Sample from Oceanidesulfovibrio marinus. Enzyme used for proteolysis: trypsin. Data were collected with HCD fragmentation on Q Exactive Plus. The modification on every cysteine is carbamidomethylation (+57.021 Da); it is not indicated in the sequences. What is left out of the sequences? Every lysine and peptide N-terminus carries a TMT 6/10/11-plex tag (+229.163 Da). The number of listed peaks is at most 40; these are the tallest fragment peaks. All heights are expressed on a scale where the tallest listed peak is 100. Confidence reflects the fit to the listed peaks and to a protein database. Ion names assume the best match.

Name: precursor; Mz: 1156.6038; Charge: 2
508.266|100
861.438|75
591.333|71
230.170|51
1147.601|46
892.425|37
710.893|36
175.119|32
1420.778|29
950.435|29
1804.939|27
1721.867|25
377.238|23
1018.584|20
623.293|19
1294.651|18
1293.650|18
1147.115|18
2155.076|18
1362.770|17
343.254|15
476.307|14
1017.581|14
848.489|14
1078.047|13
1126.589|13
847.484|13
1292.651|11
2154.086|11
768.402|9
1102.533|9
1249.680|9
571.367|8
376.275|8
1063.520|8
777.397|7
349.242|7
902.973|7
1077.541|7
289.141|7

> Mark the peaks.
508.27: y_3, 861.44: y_12^2+, 591.33: b_3, 230.17: tag ion, 1147.60: precursor-H2O^2+, 892.43: b_6, 710.89: y_9^2+, 175.12: y_1, 1420.78: y_9, 950.44: y_7, 1804.94: b_12, 1721.87: y_12, 377.24: b_1, 623.29: y_4, 1362.77: b_8, 476.31: b_2, 768.40: y_10^2+, 1249.68: b_7, 1063.52: y_8, 777.40: b_5, 349.24: a_1, 902.97: b_12^2+

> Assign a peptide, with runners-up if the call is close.
FVDGEDKLPTEDWFR (99%)
Looks chimeric with: IVEFLADGCLDKEEGR (2+), giving 571.37: b_3, 847.48: y_5, 1017.58: b_7, 1292.65: y_9